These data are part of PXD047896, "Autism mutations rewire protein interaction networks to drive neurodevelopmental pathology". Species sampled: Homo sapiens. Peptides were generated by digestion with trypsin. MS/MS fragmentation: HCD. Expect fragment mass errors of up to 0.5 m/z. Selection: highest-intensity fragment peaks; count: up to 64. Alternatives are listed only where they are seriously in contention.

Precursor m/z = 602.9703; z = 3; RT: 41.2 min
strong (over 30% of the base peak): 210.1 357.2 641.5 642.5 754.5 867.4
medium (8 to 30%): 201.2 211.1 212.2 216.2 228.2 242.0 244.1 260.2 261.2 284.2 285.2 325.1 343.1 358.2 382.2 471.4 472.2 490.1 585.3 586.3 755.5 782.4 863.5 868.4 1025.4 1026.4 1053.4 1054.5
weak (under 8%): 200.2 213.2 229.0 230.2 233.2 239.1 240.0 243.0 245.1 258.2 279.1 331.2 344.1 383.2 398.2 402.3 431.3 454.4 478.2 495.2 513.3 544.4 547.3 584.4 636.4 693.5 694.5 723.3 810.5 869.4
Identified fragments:
260.2	y2 +LK
357.2	y3 +P
471.4	y4 +N
584.4	y5 +L
641.5	y6 +G
754.5	y7 +L
210.1	b3 2+ +FRD
636.4	b5 +C[+57.0215]G
723.3	b6 +S
810.5	b7 +S
867.4	b8 +G
1053.4	b9 +W
454.4	y4-NH3
402.3	b3-NH3
358.2	y3 isotope
642.5	y6 isotope
868.4	b8 isotope
Suggested sequence: FRDC[+57.0215]GSSGWLGLNPLK
Probability correct: 99%
Modified residues: carbamidomethylation on C4; Cleavages seen: 11 of 15; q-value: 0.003; From protein: Helicase ARIP4 (RAD54L2, Q9Y4B4); Residues: 598-613; Organism: Homo sapiens; Measured neutral mass: 1805.889 Da; Residues the ladder does not order: F1-D3, C4-G5, L15-K16